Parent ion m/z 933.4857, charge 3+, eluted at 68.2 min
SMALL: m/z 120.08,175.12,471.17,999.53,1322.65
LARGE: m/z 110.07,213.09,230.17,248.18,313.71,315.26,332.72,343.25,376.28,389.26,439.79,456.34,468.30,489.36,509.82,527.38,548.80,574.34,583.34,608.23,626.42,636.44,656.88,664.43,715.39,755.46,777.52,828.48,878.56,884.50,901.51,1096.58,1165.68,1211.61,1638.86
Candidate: [+229.1629]-ILAHLTGTEFM[+15.9949]QDPDEEHLK[+229.1629]
Certainty: 99%
Mods: a TMT 6/10/11-plex tag on the N-terminus, oxidation on M11 and a TMT 6/10/11-plex tag on K20
Molecular formula: C118[13C]8H198N28[15N]2O39S
Theoretical neutral mass: 2797.4362 Da
Matched intensity: 93%
Backbone bonds with an ion: 17 of 19
From protein: PDZ and LIM domain protein 7 (PDLIM7, A0A5F5PGQ0)
Protein's organism: Equus caballus
Neutral mass: 2797.435 Da
Stretches of unproven order: T8-E9, M11-Q12
What each peak is:
110.07 → immonium H
120.08 → immonium F
213.09 → int DP
230.17 → tag ion
313.71 → y3++
315.26 → a1+
332.72 → b4++
343.25 → b1+
376.28 → y1+
389.26 → b5++
439.79 → b6++
456.34 → b2+
468.30 → b7++
471.17 → int PDEE
489.36 → y2+
509.82 → b8-H2O++
527.38 → b3+
548.80 → y7++
574.34 → b9-H2O++
583.34 → b9++
608.23 → int PDEEH
626.42 → y3+
636.44 → a4+
656.88 → b10++
664.43 → b4+
755.46 → y4+
777.52 → b5+
878.56 → b6+
884.50 → y5+
999.53 → y6+
1096.58 → y7+
1165.68 → b9+
1211.61 → y8+
1322.65 → y9-NH3+
1638.86 → b13-CH4SO+

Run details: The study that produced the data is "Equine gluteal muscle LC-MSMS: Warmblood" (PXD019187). The sample analysed here came from Equus caballus. The sample: strain: Warmblood; material: gluteus medius muscle; mixed groups: myofibrillar myopathy and control horses in one TMT10 set; extract: RIPA buffer protein extract, tryptic peptides. Digest: trypsin. Tandem mass spectra were obtained on Q Exactive HF.